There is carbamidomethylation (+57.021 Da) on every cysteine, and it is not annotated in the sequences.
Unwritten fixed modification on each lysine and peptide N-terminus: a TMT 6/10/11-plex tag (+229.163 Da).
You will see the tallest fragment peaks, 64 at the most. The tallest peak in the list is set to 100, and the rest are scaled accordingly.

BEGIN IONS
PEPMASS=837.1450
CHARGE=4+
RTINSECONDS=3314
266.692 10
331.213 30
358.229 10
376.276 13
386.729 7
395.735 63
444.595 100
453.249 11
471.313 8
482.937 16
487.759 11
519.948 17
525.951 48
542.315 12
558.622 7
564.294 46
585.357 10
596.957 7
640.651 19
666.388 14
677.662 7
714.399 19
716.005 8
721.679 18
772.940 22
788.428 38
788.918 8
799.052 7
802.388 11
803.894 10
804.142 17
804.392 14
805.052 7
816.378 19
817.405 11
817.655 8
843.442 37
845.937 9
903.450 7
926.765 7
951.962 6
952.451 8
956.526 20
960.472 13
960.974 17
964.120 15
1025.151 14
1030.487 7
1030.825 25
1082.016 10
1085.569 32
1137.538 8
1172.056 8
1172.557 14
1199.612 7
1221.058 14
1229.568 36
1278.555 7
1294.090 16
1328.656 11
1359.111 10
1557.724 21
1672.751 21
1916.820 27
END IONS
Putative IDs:
* QINEELENENDDEDKS[+79.9663]DEERK (prob. 99%)
Modified residues: phosphorylation on S16
Chemical formula: C125[13C]12H221N33[15N]3O58P
Theoretical neutral mass: 3344.5502 Da
Explained intensity: 52%
Bond coverage: 18 of 20
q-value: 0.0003
Source protein: Splicing factor 3B subunit 3, putative (PF3D7_1234800, Q8I574)
Location: 195-215
Protein's organism: Plasmodium falciparum
Observed mass: 3344.551 Da
Stretches of unproven order: N10-D11, E13-D14
Ions assigned: 266.692 y2++, 331.213 y3++, 358.229 b1, 376.276 y1, 386.729 y4-H2O++, 395.735 y4++, 453.249 y5++, 471.313 b2, 487.759 y6-H3PO4++, 585.357 b3, 596.957 y10+++, 666.388 y7-H3PO4++, 714.399 b4, 788.428 y9-H3PO4++, 843.442 b5, 845.937 y10-H3PO4++, 903.450 y11-H3PO4++, 956.526 b6, 960.472 y12-H3PO4++, 960.974 y12-H3PO4++ isotope, 1082.016 y14-H3PO4++, 1085.569 b7, 1137.538 b15++, 1172.056 b16-H3PO4++, 1172.557 b16-H3PO4++ isotope, 1199.612 b8, 1229.568 b17-H3PO4++, 1278.555 b17++, 1294.090 b18-H3PO4++, 1328.656 b9, 1557.724 b11, 1672.751 b12, 1916.820 b14

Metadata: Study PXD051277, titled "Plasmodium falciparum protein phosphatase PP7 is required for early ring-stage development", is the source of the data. The origin of the sample is Plasmodium falciparum 3D7. Digested with trypsin. Peptides were fragmented with CID and the spectra were recorded on Orbitrap Eclipse.